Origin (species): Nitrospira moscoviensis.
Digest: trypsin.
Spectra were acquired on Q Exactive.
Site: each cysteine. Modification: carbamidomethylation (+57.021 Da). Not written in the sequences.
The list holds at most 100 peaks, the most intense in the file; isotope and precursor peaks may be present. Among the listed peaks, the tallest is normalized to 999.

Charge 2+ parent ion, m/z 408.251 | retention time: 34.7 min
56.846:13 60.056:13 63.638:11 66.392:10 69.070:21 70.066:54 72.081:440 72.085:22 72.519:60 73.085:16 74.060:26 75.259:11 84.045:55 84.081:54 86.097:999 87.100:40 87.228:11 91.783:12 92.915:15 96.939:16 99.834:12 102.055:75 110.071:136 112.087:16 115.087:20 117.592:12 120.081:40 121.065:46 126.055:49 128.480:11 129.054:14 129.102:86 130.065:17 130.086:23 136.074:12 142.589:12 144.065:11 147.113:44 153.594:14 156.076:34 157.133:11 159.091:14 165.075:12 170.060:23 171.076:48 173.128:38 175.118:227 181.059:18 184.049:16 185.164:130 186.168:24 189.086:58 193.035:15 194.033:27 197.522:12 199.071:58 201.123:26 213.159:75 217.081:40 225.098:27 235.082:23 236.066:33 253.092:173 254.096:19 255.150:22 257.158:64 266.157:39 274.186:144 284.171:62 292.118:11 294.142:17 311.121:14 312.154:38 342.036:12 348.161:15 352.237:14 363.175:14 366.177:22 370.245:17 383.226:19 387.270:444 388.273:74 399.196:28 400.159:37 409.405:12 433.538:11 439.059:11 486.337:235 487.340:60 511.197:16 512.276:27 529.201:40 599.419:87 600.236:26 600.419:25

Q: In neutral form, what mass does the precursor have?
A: It is 814.487 Da, since (m/z − 1.00728) × 2 gives that value.

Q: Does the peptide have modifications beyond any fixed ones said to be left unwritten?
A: None to report.

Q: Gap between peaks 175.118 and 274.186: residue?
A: The distance between the peaks is 99.068, which fits the residue mass of valine (V), 99.068.

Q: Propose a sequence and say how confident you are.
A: ESLVLVR
Estimated confidence: high
Close rivals: nothing close

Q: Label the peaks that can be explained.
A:
175.12 → y1+
274.19 → y2+
387.27 → y3+
486.34 → y4+
599.42 → y5+
217.08 → b2+
257.16 → y2-NH3+
370.25 → y3-NH3+
199.07 → b2-H2O+
312.15 → b3-H2O+
102.06 → a1+
189.09 → a2+
173.13 → int SL-CO
185.16 → int LV-CO
201.12 → int SL
213.16 → int LV
72.08 → Imm-V
84.05 → Imm-E-H2O
86.10 → Imm-L/I
112.09 → Imm-R-NH3
73.09 → Imm-V isotope
87.10 → Imm-L/I isotope
186.17 → int LV-CO isotope
388.27 → y3+ isotope
487.34 → y4+ isotope
600.42 → y5+ isotope
Likely co-fragmented peptide: DHFEAILDHK/3 at m/z 408.87, with y1+ 147.11, b2+ 253.09, y2+ 284.17, y3+ 399.20, b3+ 400.16, y4+ 512.28, b4+ 529.20, b5+ 600.24